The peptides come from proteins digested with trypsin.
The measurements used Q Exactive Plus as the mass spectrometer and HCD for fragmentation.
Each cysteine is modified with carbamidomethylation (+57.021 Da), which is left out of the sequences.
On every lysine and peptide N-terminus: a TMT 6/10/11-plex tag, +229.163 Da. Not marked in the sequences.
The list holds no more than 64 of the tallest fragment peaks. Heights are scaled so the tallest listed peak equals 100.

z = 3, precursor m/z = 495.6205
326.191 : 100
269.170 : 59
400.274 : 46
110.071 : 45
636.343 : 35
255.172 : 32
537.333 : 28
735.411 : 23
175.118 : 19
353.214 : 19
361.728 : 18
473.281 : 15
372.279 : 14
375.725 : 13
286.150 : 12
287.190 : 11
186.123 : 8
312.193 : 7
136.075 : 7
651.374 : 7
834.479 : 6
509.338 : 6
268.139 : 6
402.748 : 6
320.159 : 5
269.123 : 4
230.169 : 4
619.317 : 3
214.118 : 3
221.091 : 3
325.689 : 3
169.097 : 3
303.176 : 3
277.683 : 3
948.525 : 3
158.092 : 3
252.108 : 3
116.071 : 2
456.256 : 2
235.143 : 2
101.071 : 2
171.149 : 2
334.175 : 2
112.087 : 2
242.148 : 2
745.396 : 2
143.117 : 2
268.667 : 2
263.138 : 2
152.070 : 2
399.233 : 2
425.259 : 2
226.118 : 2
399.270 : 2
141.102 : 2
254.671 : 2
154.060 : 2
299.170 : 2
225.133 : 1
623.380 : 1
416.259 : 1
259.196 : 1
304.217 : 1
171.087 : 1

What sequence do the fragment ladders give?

The neutral mass of the precursor (m/z 495.6205, 3+) is 1483.840 Da.

The y series goes from the C-terminus, and its starting value is water plus a proton (19.018):
y1 175.118: +156.100 = R
y2 303.176: +128.058 = Q
y3 416.259: +113.083 = L/I
y4 473.281: +57.022 = G
y5 636.343: +163.062 = Y
y6 735.411: +99.068 = V
y7 834.479: +99.068 = V
y8 948.525: +114.046 = N
From: last y ion; to: whole peptide (MH+); difference: 536.32 = a gap (residues unknown)

b series, reading in from the N-terminus, initial value a proton (1.007):
b1 287.190: +286.183 = G with the terminal +229.16
b2 400.274: +113.084 = L/I
b3 537.333: +137.059 = H
b4 651.374: +114.041 = N

Matched to GLHNVVYGIQR, 1483.846 Da calc. These steps cannot tell L from I.

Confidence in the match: 99%
Ions assigned: {"175.12": "y(1)", "303.18": "y(2)", "416.26": "y(3)", "473.28": "y(4)", "636.34": "y(5)", "735.41": "y(6)", "834.48": "y(7)", "948.53": "y(8)", "287.19": "b(1)", "400.27": "b(2)", "537.33": "b(3)", "269.17": "b(3)²⁺", "651.37": "b(4)", "326.19": "b(4)²⁺", "375.73": "b(5)²⁺", "425.26": "b(6)²⁺", "158.09": "y(1)-NH3", "286.15": "y(2)-NH3", "399.23": "y(3)-NH3", "456.26": "y(4)-NH3", "619.32": "y(5)-NH3", "259.20": "a(1)", "372.28": "a(2)", "509.34": "a(3)", "623.38": "a(4)", "186.12": "int NV-CO", "214.12": "int NV", "221.09": "int YG", "235.14": "int VY-CO", "242.15": "int IQ", "252.11": "int HN", "263.14": "int VY", "299.17": "int GIQ", "320.16": "int VYG", "334.18": "int YGI", "101.07": "immonium Q", "110.07": "immonium H", "112.09": "immonium R-NH3", "136.08": "immonium Y", "230.17": "tag ion"}